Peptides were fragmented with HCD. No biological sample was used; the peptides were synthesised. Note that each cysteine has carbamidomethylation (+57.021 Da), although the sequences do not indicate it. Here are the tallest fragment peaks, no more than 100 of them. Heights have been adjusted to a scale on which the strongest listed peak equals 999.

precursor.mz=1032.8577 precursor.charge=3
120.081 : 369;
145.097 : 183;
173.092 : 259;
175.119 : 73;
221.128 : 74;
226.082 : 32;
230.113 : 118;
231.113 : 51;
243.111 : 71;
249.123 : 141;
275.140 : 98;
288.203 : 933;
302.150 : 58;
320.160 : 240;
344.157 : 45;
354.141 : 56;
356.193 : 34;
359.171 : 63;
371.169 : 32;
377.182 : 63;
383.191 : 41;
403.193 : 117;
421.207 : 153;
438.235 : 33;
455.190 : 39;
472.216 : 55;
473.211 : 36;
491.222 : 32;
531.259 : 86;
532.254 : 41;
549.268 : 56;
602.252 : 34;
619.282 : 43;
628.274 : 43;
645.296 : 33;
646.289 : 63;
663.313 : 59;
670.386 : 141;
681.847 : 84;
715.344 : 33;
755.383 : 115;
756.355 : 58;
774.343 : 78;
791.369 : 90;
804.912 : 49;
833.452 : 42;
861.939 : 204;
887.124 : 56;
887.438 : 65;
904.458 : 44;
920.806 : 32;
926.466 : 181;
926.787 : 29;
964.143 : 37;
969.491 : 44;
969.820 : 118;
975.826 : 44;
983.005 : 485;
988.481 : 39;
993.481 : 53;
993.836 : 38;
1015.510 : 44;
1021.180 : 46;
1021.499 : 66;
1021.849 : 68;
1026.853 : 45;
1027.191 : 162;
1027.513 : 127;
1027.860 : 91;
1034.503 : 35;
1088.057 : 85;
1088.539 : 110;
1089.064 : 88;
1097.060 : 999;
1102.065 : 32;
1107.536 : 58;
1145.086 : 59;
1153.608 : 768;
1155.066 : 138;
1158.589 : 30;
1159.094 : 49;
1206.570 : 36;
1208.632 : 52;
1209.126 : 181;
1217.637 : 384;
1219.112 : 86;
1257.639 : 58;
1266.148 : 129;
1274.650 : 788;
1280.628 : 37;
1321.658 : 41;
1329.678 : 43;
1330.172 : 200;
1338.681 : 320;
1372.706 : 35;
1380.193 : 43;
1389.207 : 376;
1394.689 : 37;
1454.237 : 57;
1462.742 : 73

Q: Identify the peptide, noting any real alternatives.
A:
1) TAFTQNQIEVLENVFRVNCYPGIDIR 0.99

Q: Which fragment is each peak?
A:
  120.081 immonium F
  145.097 a2
  173.092 b2
  175.119 y1
  221.128 internal FT-CO
  230.113 internal TQ
  231.113 internal FT-H2O
  243.111 internal QN
  249.123 internal FT
  288.203 y2
  302.150 b3-H2O
  320.160 b3
  344.157 internal TQN
  356.193 internal NQI
  359.171 internal FTQ-H2O
  371.169 internal QNQ
  377.182 internal FTQ
  383.191 internal PGID
  403.193 b4-H2O
  421.207 b4
  472.216 internal TQNQ
  491.222 internal FTQN
  531.259 b5-H2O
  549.268 b5
  645.296 b6-H2O
  646.289 b6-NH3
  663.313 b6
  670.386 y6
  681.847 y11 2+
  755.383 y12 2+
  774.343 b7-NH3
  791.369 b7
  804.912 y13 2+
  833.452 y7
  861.939 y14 2+
  904.458 b8
  926.466 y15 2+
  983.005 y16 2+
  993.481 y8
  1026.853 p-H2O 3+
  1027.191 p-NH3 3+
  1088.057 y18-H2O 2+
  1088.539 y18-NH3 2+
  1097.060 y18 2+
  1107.536 y9
  1145.086 y19-NH3 2+
  1153.608 y19 2+
  1208.632 y20-H2O 2+
  1209.126 y20-NH3 2+
  1217.637 y20 2+
  1266.148 y21-NH3 2+
  1274.650 y21 2+
  1329.678 y22-H2O 2+
  1330.172 y22-NH3 2+
  1338.681 y22 2+
  1380.193 y23-H2O 2+
  1389.207 y23 2+
  1454.237 y24-NH3 2+
  1462.742 y24 2+

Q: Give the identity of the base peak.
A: m/z: 1097.060 | Ion: y18 2+ | Description: the last 18 residues (EVLENVFRVNCYPGIDIR), charge 2+

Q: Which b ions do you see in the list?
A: b2, b3, b4, b5, b6, b7 and b8.

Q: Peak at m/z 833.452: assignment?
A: The ion at m/z 833.452 is y7, corresponding to the last 7 residues (YPGIDIR), charge 1+.